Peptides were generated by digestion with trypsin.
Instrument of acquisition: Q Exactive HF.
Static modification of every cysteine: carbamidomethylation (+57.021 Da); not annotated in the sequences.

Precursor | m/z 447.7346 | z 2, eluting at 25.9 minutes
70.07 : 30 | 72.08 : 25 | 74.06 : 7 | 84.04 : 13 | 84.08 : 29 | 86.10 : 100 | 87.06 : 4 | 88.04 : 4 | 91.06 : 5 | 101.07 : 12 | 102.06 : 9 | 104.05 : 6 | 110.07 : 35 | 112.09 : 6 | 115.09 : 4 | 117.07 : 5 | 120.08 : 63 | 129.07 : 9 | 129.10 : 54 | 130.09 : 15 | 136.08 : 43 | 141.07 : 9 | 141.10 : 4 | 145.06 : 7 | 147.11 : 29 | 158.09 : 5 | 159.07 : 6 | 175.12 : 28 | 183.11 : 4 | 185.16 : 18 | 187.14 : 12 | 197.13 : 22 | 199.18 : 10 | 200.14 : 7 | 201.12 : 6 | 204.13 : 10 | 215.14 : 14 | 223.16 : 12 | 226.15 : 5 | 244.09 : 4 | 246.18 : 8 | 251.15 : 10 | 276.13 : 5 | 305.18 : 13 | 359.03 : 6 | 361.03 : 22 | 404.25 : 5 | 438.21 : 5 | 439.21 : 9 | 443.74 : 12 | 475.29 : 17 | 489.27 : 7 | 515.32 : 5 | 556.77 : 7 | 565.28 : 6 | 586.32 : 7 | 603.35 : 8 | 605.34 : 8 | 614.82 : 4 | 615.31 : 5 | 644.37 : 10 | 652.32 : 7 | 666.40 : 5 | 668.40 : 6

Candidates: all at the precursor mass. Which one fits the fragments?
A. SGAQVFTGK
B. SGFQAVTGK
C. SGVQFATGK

The peptide is SGFQAVTGK (B). The b and y ion matches total 4 for A, 7 for B and 4 for C.

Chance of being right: 90%
What each peak is: imm V (72.08); imm T (74.06); imm Q-NH3 (84.04); imm K-NH3 (84.08); imm Q (101.07); a2 (117.07); imm F (120.08); y1-H2O (129.10); y1-NH3 (130.09); b2 (145.06); y1 (147.11); y2 (204.13); y3 (305.18); y4 (404.25); y5 (475.29); y6-NH3 (586.32); y6 (603.35)